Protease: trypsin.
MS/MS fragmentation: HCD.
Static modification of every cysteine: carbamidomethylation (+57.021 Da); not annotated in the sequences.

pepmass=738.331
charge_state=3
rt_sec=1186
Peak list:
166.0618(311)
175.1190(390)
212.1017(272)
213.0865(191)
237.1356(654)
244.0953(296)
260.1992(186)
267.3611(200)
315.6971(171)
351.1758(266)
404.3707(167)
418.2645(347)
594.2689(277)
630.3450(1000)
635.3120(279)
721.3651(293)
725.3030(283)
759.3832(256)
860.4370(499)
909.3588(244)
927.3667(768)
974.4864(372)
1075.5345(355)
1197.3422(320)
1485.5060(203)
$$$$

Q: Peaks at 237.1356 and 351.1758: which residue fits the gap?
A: The interval measures 114.0402 and matches asparagine (N), residue mass 114.0429.

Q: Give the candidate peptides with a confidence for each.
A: VHNENMSDPNTNTEPDASLK (99%)

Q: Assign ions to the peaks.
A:
  212.1017 internal-PN
  213.0865 internal-DP
  237.1356 b2
  244.0953 internal-NE
  260.1992 y2
  351.1758 b3
  418.2645 y4
  594.2689 b5
  630.3450 y6
  635.3120 y12-NH3²⁺
  725.3030 b6
  759.3832 y7
  860.4370 y8
  909.3588 b8-H2O
  927.3667 b8
  974.4864 y9
  1075.5345 y10

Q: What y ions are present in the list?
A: y2, y4, y6, y7, y8, y9 and y10.